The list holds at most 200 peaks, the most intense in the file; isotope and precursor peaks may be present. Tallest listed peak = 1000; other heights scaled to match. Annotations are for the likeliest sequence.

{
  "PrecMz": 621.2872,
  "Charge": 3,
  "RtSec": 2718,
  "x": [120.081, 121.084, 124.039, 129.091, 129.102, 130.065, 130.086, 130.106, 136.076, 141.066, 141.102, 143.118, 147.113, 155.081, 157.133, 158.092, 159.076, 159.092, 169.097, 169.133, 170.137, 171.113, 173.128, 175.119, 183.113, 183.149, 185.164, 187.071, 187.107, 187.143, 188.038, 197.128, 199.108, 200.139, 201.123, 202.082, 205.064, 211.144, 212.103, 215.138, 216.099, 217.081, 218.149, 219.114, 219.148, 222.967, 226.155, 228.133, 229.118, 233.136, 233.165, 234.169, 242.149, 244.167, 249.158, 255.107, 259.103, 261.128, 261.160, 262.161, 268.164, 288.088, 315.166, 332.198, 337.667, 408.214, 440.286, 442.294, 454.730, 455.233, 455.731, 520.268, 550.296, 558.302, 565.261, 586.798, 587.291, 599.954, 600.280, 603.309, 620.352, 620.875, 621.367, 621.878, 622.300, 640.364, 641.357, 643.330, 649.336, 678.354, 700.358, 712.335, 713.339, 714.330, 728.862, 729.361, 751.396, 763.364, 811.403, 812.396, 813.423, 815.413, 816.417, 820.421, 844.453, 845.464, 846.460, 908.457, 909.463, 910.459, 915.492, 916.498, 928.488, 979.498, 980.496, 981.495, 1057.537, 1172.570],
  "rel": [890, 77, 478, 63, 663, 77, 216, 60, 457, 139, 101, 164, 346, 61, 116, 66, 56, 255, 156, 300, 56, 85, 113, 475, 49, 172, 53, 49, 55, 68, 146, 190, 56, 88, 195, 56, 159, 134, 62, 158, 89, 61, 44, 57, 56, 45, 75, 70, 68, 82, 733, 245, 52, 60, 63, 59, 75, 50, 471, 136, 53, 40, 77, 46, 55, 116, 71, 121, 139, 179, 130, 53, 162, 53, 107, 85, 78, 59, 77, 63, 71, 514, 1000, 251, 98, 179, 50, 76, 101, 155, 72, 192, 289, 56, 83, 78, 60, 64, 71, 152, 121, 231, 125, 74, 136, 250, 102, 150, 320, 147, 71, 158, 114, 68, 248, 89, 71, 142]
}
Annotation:
y1 +R	175.119
y4 +FLD	550.296
y5 +Q	678.354
y6 +H	815.413
y6^2	408.214
y7 +I	928.488
y8 +E	1057.537
y9 +D	1172.570
y9^2	586.798
y10^2 +L	643.330
y11^2 +N	700.358
y12^2 +G	728.862
b2 +GM[+15.9949]	205.064
y1-NH3	158.092
y8-H2O^2	520.268
y13-H2O^2	763.364
b2-CH4SO	141.066
b3-CH4SO	255.107
p-CH4SO^3	599.954
internal-NSG	259.103
imm(F)	120.081
imm(F)+i	121.084
y12^2+i	729.361
y6+i	816.417
Matches:
1) GM[+15.9949]NSGNLDEIHQFLDR (0.99)
Chemical formula: C77H120N24O28S | Precursor error: -1.4 ppm | Share of listed intensity explained: 20% | Cleavages seen: 11 of 15 | Residues the ladder does not order: G1-M2, N3-S4, F13-D15

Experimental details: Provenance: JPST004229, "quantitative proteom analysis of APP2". Species sampled: Arabidopsis thaliana. The digestion used trypsin. The peptide ions were fragmented by HCD; the mass spectrometer was Orbitrap Exploris 480.